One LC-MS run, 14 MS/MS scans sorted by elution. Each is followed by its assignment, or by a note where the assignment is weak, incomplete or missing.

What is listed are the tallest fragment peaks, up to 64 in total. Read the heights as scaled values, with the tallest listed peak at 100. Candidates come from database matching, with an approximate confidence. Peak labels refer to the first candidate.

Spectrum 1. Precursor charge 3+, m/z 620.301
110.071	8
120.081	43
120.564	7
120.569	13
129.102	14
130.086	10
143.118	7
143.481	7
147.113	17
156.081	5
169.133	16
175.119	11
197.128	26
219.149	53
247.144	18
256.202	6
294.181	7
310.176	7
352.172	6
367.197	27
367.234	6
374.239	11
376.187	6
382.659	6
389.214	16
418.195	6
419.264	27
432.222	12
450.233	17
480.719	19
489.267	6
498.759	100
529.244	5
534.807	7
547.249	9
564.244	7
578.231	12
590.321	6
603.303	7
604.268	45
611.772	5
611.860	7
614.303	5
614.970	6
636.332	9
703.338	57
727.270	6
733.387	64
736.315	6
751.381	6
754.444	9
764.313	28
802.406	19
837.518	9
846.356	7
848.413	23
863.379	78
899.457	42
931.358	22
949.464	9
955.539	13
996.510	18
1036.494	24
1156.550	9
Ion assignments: 110.071 [H immonium], 169.133 [int(VP-CO)], 175.119 [y1], 197.128 [int(VP)], 294.181 [int(VPP)], 352.172 [y6++], 382.659 [b6++], 432.222 [y3], 450.233 [y8++], 480.719 [b8++], 498.759 [y9++], 529.244 [b9++], 547.249 [y4], 578.231 [b5], 604.268 [y5], 703.338 [y6], 736.315 [a6], 764.313 [b6], 802.406 [y7], 846.356 [b7-NH3], 863.379 [b7], 899.457 [y8], 996.510 [y9], 1156.550 [b10]
Proposed sequence: [Delta:H(2)C(2)]-NDNAHWVPPVVGDQER
Confidence: 60%
Alternatives: none found

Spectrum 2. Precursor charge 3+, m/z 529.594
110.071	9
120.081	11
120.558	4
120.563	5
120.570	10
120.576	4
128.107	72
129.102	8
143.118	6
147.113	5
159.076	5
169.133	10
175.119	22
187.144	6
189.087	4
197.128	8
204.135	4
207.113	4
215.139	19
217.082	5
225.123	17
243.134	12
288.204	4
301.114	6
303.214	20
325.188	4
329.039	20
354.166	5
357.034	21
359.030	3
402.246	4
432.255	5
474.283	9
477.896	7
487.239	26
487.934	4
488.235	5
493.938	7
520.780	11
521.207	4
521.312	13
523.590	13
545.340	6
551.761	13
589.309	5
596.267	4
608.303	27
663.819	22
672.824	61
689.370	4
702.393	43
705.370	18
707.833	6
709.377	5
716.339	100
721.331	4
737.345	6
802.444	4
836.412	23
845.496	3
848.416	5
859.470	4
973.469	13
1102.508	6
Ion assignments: 110.071 [H immonium], 128.107 [a1], 175.119 [y1], 189.087 [int(SE-CO)], 215.139 [a2], 217.082 [int(SE)], 225.123 [b2-H2O], 243.134 [b2], 303.214 [y2], 354.166 [b3-H2O], 432.255 [y3], 477.896 [y11+++], 487.239 [y7++], 523.590 [p-H2O+++], 545.340 [y4], 551.761 [y8++], 608.303 [y9++], 663.819 [y10-H2O++], 672.824 [y10++], 705.370 [y5], 707.833 [y11-NH3++], 716.339 [y11++], 836.412 [y6], 973.469 [y7], 1102.508 [y8]
Proposed sequence: [Acetyl]-LSELEHMC[Carbamidomethyl]LEKR
Confidence: 80%
Alternatives: none found

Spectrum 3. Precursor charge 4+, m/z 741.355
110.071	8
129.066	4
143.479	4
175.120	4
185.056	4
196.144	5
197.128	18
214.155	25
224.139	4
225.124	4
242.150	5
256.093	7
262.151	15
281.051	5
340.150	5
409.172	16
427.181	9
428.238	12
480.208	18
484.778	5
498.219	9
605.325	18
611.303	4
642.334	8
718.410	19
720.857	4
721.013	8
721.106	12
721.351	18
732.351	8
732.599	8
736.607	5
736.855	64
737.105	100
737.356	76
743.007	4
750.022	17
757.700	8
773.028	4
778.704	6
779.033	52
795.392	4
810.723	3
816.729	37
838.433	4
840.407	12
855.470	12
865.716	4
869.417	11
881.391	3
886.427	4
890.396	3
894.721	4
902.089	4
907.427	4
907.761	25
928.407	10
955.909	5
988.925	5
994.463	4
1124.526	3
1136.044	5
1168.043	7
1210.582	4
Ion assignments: 110.071 [H immonium], 175.120 [y1], 214.155 [a2], 224.139 [b2-H2O], 225.124 [b2-NH3], 242.150 [b2], 262.151 [y2], 340.150 [b3-NH3], 427.181 [b4-NH3], 428.238 [y7++], 484.778 [y8++], 498.219 [b5-NH3], 605.325 [y5], 611.303 [b6-NH3], 642.334 [y11++], 718.410 [y6], 721.013 [y19+++], 721.351 [y19+++ isotope], 736.855 [p-H2O++++], 737.105 [p-NH3++++], 737.356 [p-NH3++++ isotope], 750.022 [y20+++], 779.033 [y21+++], 816.729 [y22+++], 840.407 [y23+++], 855.470 [y7], 869.417 [y24+++], 907.761 [y25+++], 988.925 [b19-H2O++], 1124.526 [y20++], 1136.044 [y21-CH4SO++], 1168.043 [y21++]
Proposed sequence: QIDSALSSGTVM[Oxidation]RDSN[Deamidated]GEEIHLTLESR
Confidence: 90%
Alternatives: none found
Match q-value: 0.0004
Residues whose order the peaks leave open: Q1-I2, G9-N16, G17-E19, T23-E25

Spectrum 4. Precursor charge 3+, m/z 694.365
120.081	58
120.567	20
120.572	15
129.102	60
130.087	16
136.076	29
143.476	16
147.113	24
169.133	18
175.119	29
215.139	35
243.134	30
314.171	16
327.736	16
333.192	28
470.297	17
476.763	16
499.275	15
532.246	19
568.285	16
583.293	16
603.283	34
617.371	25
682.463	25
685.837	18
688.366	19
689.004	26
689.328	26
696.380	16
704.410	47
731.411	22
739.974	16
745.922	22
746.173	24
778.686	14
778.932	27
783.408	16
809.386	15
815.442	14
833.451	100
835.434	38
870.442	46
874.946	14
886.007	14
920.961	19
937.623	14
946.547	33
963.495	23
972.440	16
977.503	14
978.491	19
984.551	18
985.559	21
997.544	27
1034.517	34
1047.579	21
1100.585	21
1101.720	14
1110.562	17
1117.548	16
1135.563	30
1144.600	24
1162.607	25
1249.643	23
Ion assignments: 120.081 [F immonium], 129.102 [y1-H2O], 130.087 [y1-NH3], 147.113 [y1], 333.192 [y2], 470.297 [b4], 568.285 [b10++], 617.371 [b5], 688.366 [p-H2O+++], 704.410 [y5], 731.411 [b6], 833.451 [y6], 874.946 [b15++], 946.547 [y7], 1034.517 [b9], 1047.579 [y8], 1117.548 [b10-H2O], 1135.563 [b10], 1144.600 [y9-H2O], 1162.607 [y9], 1249.643 [y10]
Proposed sequence: KLEVFNTSDTLESK[Carbamidomethyl]VWK
Confidence: 40%
Alternatives: none found

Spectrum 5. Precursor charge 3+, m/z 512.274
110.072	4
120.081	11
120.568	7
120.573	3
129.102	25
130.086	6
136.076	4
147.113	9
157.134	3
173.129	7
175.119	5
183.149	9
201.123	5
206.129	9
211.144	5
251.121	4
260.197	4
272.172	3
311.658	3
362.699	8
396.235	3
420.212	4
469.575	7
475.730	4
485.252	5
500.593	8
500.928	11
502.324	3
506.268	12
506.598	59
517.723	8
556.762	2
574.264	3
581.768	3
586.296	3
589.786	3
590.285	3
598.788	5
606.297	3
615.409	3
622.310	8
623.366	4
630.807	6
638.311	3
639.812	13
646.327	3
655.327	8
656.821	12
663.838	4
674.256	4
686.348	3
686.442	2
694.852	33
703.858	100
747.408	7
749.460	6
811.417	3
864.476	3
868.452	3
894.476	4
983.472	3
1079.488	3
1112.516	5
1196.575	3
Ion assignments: 129.102 [y1-H2O], 130.086 [y1-NH3], 147.113 [y1], 211.144 [b4-NH3++], 260.197 [y2], 420.212 [y7++], 469.575 [y12+++], 475.730 [y8-H2O++], 502.324 [y4], 506.268 [p-H2O+++], 506.598 [p-NH3+++], 581.768 [b10++], 589.786 [y10-H2O++], 590.285 [y10-H2O++ isotope], 598.788 [y10++], 615.409 [y5], 638.311 [b11++], 646.327 [y11-H2O++], 655.327 [y11++], 686.442 [y6], 694.852 [b12++], 703.858 [y12++], 1079.488 [y9-H2O], 1196.575 [y10]
Proposed sequence: KPLVEEDALEILK, carrying a calcium ion in place of two protons (+37.947 Da) at an undetermined site
Confidence: 90%
Alternatives: none found

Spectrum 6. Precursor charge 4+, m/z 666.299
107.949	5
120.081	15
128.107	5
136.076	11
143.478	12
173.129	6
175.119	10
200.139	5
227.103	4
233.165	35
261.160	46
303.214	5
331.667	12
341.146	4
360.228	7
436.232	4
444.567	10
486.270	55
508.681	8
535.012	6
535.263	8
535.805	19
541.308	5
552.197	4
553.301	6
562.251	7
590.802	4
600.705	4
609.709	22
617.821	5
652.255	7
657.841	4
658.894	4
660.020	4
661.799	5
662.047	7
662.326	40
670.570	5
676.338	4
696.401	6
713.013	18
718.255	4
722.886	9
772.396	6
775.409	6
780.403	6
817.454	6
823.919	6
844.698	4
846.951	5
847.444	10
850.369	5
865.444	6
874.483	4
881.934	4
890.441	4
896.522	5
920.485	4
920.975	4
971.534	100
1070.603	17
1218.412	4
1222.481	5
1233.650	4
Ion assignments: 120.081 [F immonium], 173.129 [a2], 175.119 [y1], 444.567 [y11+++], 541.308 [y5], 553.301 [y9++], 617.821 [y10++], 661.799 [p-H2O++++], 662.047 [p-NH3++++], 722.886 [y12++], 780.403 [y13++], 823.919 [y14++], 850.369 [y22+++], 1218.412 [b11]
Proposed sequence: LSDFGLDDDSDLPEFNRFPPATR and a calcium ion in place of two protons (+37.947 Da), position not fixed by the fragments
Confidence: 40%
Alternatives: none found

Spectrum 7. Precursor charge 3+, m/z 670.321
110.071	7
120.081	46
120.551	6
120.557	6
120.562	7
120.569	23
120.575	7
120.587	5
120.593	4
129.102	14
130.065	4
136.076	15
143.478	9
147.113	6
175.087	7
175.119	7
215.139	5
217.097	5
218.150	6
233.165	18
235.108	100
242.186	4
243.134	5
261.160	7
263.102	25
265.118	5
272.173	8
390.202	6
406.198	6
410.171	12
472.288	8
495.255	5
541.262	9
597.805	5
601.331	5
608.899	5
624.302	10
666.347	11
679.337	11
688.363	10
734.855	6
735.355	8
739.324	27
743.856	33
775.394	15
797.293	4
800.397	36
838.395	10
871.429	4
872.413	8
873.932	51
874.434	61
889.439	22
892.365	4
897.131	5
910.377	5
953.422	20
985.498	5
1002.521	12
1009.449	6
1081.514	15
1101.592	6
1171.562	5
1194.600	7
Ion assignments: 120.081 [F immonium], 129.102 [y1-H2O], 136.076 [Y immonium], 147.113 [y1], 215.139 [int(IE-CO)], 218.150 [y2], 233.165 [int(FI-CO)], 235.108 [a2], 242.186 [int(LK)], 243.134 [int(IE)], 261.160 [int(FI)], 263.102 [b2], 390.202 [int(FIE)], 406.198 [int(IEY)], 410.171 [b3], 495.255 [y4], 541.262 [y9++], 597.805 [y10++], 624.302 [y5], 679.337 [y11++], 734.855 [y12-H2O++], 735.355 [y12-H2O++ isotope], 739.324 [y6], 743.856 [y12++], 800.397 [y13++], 838.395 [y7], 873.932 [y14++], 874.434 [y14++ isotope], 953.422 [y8], 1081.514 [y9], 1171.562 [b9], 1194.600 [y10]
Proposed sequence: DFFIEYLKDVN[Deamidated]ENYAK
Confidence: 98%
Alternatives: none found
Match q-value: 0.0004
Residues whose order the peaks leave open: D1-F2, N13-Y14

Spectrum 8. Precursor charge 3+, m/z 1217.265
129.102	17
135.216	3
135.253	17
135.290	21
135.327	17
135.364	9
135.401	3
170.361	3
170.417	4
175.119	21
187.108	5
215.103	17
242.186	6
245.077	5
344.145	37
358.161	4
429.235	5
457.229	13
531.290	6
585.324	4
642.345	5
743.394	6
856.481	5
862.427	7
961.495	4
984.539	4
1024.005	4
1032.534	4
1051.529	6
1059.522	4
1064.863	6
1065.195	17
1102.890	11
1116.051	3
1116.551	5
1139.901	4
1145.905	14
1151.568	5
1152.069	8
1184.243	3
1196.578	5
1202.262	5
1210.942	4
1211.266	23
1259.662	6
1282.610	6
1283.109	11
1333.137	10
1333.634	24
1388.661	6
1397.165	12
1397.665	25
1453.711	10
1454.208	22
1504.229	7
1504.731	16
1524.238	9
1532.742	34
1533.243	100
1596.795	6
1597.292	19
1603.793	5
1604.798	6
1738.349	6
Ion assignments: 175.119 [y1], 187.108 [a2], 215.103 [b2], 242.186 [int(LK)], 245.077 [int(DE)], 344.145 [b3], 358.161 [int(DEL)], 429.235 [a4], 457.229 [b4], 531.290 [y4], 585.324 [b5], 642.345 [b6], 743.394 [b7], 856.481 [b8], 862.427 [y7], 961.495 [y8], 984.539 [b9], 1032.534 [y9], 1051.529 [y18++], 1116.051 [y19++], 1116.551 [y19++ isotope], 1151.568 [y20++], 1152.069 [y20++ isotope], 1210.942 [p-H2O+++], 1211.266 [p-NH3+++], 1259.662 [y11], 1282.610 [y22++], 1283.109 [y22++ isotope], 1333.137 [y23++], 1333.634 [y23++ isotope], 1388.661 [y24-NH3++], 1397.165 [y24++], 1397.665 [y24++ isotope], 1453.711 [y25++], 1454.208 [y25++ isotope], 1504.229 [y26++], 1504.731 [y26++ isotope], 1524.238 [y27-NH3++], 1532.742 [y27++], 1533.243 [y27++ isotope], 1596.795 [y28++], 1597.292 [y28++ isotope], 1603.793 [y14], 1604.798 [y14 isotope]
Proposed sequence: VDELKGTLQTMMAENIRDNTELNAVTTELQDR as its M+1 isotope
Confidence: 90%
Alternatives: none found
Residues whose order the peaks leave open: V1-D2, N15-D18, N19-E21, L22-N23, T26-E28, L29-D31

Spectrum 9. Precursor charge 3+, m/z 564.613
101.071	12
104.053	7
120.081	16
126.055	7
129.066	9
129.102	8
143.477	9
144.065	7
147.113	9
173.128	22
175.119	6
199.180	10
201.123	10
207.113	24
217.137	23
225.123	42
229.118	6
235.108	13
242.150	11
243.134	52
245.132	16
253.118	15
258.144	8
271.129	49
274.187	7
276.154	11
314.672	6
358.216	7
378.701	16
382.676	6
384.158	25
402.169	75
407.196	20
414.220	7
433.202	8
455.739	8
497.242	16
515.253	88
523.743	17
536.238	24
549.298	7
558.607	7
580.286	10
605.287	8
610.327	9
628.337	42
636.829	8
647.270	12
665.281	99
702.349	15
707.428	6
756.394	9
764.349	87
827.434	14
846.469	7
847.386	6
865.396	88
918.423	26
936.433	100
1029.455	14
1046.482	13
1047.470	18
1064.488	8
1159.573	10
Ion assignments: 101.071 [Q immonium], 104.053 [M immonium], 129.102 [y1-H2O], 144.065 [a1], 147.113 [y1], 173.128 [int(TV-CO)], 201.123 [int(TV)], 217.137 [int(ML-CO)], 229.118 [int(VE)], 242.150 [int(LQ)], 243.134 [a2], 245.132 [int(ML)], 253.118 [b2-H2O], 258.144 [y2-H2O], 271.129 [b2], 276.154 [y2], 358.216 [int(MLL)], 382.676 [y6++], 384.158 [b3-H2O], 402.169 [b3], 407.196 [y3], 433.202 [y7++], 497.242 [b4-H2O], 515.253 [b4], 523.743 [y9-H2O++], 536.238 [y4], 558.607 [p-H2O+++], 580.286 [y10-H2O++], 610.327 [b5-H2O], 628.337 [b5], 636.829 [y11-H2O++], 647.270 [y5-H2O], 665.281 [y5], 702.349 [y12-H2O++], 756.394 [b6], 764.349 [y6], 827.434 [b7], 847.386 [y7-H2O], 865.396 [y7], 918.423 [y8-H2O], 936.433 [y8], 1046.482 [y9-H2O], 1047.470 [y9-NH3], 1064.488 [y9], 1159.573 [y10-H2O]
Proposed sequence: [Acetyl]-EVMLLQATVEEMEK
Confidence: 75%
Alternatives: none found

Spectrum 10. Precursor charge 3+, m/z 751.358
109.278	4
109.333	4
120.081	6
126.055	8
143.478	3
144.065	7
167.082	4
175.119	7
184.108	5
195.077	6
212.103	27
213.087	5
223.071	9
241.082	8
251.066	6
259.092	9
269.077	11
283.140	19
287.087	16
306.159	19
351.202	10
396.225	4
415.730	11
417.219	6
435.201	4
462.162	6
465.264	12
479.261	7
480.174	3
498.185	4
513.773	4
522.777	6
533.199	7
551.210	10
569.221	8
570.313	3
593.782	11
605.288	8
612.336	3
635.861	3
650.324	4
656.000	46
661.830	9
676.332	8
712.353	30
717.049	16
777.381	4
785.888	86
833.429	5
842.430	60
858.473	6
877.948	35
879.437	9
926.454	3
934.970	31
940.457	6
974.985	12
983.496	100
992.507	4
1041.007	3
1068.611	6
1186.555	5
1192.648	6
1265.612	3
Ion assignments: 120.081 [F immonium], 144.065 [a1], 175.119 [y1], 184.108 [int(PN-CO)], 212.103 [int(PN)], 213.087 [int(DP)], 259.092 [a2], 269.077 [b2-H2O], 283.140 [int(PNA)], 287.087 [b2], 306.159 [y2], 396.225 [int(PNAL)], 417.219 [y6++], 435.201 [y3], 480.174 [b4-H2O], 498.185 [b4], 551.210 [b5-H2O], 569.221 [b5], 605.288 [y9++], 656.000 [y16+++], 661.830 [y10++], 712.353 [y11++], 777.381 [y12-NH3++], 785.888 [y12++], 833.429 [y6], 842.430 [y13++], 877.948 [y14++], 926.454 [y15-NH3++], 934.970 [y15++], 974.985 [y16-NH3++], 983.496 [y16++], 1041.007 [y17++]
Proposed sequence: [Acetyl]-EDPNALFTLFNDRIEEMR
Confidence: 85%
Alternatives: none found
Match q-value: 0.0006
Residues whose order the peaks leave open: F10-D12, R13-E15

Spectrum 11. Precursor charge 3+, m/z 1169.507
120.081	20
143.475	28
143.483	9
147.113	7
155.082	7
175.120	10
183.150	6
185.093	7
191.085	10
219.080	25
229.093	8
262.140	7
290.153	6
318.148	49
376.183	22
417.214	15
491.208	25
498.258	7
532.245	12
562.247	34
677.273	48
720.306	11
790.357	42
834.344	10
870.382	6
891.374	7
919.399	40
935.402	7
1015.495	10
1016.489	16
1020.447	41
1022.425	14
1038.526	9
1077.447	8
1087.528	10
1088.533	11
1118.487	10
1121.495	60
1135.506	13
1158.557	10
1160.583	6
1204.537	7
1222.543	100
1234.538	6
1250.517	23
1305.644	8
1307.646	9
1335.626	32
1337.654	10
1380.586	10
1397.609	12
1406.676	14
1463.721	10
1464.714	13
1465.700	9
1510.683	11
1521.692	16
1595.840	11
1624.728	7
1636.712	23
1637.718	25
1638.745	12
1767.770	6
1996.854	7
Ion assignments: 120.081 [F immonium], 147.113 [y1], 155.082 [b2-CH4SO], 191.085 [a2], 219.080 [b2], 229.093 [int(NN)], 262.140 [y2], 290.153 [a3], 318.148 [b3], 376.183 [y3], 417.214 [b4], 491.208 [y4], 532.245 [b5], 562.247 [y5], 677.273 [y6], 720.306 [b7], 790.357 [y7], 834.344 [b8], 891.374 [b9], 919.399 [y8], 1020.447 [y9], 1121.495 [y10], 1135.506 [b11], 1204.537 [y11-H2O], 1222.543 [y11], 1250.517 [b12], 1335.626 [y12], 1406.676 [y13], 1510.683 [b14], 1521.692 [y14], 1624.728 [b15], 1636.712 [y15], 1637.718 [y15 isotope], 1767.770 [y16]
Proposed sequence: M[Oxidation]AVVDGMNGMLDFLNNMDDALTTTELDADNDK as its M+1 isotope
Confidence: 75%
Alternatives: M[Oxidation]AVVDGMNGMLDFLNN[Deamidated]MDDALTTTELDADNDK, probability 15%; M[Oxidation]AVVDGMNGMLDFLN[Deamidated]NMDDALTTTELDADNDK, probability 5%
Deamidation and a 13C precursor both add about 1 Da.

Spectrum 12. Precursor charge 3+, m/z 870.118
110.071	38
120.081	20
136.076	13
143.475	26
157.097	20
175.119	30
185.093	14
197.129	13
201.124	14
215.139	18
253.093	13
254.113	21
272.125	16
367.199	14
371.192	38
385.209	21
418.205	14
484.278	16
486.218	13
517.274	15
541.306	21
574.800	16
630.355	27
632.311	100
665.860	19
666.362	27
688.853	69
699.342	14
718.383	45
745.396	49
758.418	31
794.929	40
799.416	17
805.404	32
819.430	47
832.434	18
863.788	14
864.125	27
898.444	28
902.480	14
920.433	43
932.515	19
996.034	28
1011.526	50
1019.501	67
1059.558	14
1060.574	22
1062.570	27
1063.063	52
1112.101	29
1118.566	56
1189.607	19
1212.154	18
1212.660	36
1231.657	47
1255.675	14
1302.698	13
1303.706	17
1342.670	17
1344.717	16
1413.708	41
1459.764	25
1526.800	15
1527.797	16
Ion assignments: no assignments
Proposed sequence: no peptide assigned

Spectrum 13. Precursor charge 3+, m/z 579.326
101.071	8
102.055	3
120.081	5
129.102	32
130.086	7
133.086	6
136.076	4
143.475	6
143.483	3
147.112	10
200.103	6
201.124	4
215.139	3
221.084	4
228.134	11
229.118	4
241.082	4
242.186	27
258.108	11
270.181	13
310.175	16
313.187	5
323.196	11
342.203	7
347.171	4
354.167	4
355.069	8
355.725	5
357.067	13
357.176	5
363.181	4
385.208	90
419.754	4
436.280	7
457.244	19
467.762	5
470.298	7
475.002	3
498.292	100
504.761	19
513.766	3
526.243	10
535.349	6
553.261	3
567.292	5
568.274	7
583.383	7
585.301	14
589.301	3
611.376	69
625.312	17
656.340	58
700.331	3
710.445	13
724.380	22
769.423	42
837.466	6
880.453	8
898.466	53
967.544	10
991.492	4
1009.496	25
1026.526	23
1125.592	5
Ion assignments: 101.071 [Q immonium], 102.055 [E immonium], 120.081 [F immonium], 129.102 [a1], 130.086 [y1-NH3], 136.076 [Y immonium], 147.112 [y1], 200.103 [int(AQ)], 201.124 [int(ID-CO)], 228.134 [int(VQ)], 229.118 [int(ID)], 242.186 [a2], 258.108 [int(QE)], 270.181 [b2], 310.175 [y2], 313.187 [int(LAQ)], 342.203 [int(IDL)], 347.171 [int(AQF)], 357.176 [int(VQE)], 385.208 [b3], 457.244 [y3], 470.298 [a4], 498.292 [b4], 504.761 [y8-H2O++], 513.766 [y8++], 567.292 [y4-H2O], 568.274 [y4-NH3], 583.383 [a5], 585.301 [y4], 611.376 [b5], 656.340 [y5], 710.445 [b6], 769.423 [y6], 880.453 [y7-H2O], 898.466 [y7], 967.544 [b8], 1009.496 [y8-NH3], 1026.526 [y8], 1125.592 [y9]
Proposed sequence: [Carbamidomethyl]-VIDLIVQELAQFYK
Confidence: 70%
Alternatives: none found

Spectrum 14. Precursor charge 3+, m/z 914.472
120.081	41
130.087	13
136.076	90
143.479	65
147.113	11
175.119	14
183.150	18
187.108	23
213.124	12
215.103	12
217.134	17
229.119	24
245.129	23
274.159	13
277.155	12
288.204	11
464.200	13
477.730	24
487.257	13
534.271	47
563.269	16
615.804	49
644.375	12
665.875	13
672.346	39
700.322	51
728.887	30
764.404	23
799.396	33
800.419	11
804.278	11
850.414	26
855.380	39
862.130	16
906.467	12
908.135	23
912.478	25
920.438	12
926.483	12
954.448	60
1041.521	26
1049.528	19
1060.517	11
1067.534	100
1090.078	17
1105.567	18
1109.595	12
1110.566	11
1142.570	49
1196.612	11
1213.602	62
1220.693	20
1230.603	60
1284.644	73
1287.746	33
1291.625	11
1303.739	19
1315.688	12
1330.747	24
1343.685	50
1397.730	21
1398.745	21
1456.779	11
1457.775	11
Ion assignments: 130.087 [y1-NH3], 136.076 [Y immonium], 147.113 [y1], 464.200 [y4], 563.269 [y5], 700.322 [y6], 799.396 [y7], 800.419 [b14++], 906.467 [b16-H2O++], 912.478 [y8], 1041.521 [y9], 1090.078 [b19++], 1142.570 [y10], 1213.602 [y11], 1284.644 [y12], 1397.730 [y13], 1398.745 [y13 isotope], 1457.775 [b12]
Proposed sequence: [Carbamyl]-DRPSVEEVIYLLAATELVHVDSDK
Confidence: 30%
Alternatives: none found

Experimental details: Taxon: Caenorhabditis elegans. The study asks how the C. elegans dosage compensation condensin IDC is recruited to the X chromosomes and identifies SDC-3 as an adaptor binding the DPY-27 elbow. Purified recombinant condensin IDC subcomplexes and SDC-3 fragments were cross-linked with BS3 and analysed by cross-linking mass spectrometry to support cryo-EM structural modelling. Recombinant proteins cross-linked with 0.5 mM BS3, cross-linked bands excised from SDS-PAGE, in-gel trypsin digest; Vanquish Neo with 50 cm µPAC Neo column, 60 min gradient; Orbitrap Ascend DDA, stepped HCD. Recorded for this sample: treatment: BS3 cross-linking; dose: 0.5 mM BS3; extract: in-gel trypsin digest of cross-linked bands. Proteolysis was carried out with trypsin. Measured on Orbitrap Ascend.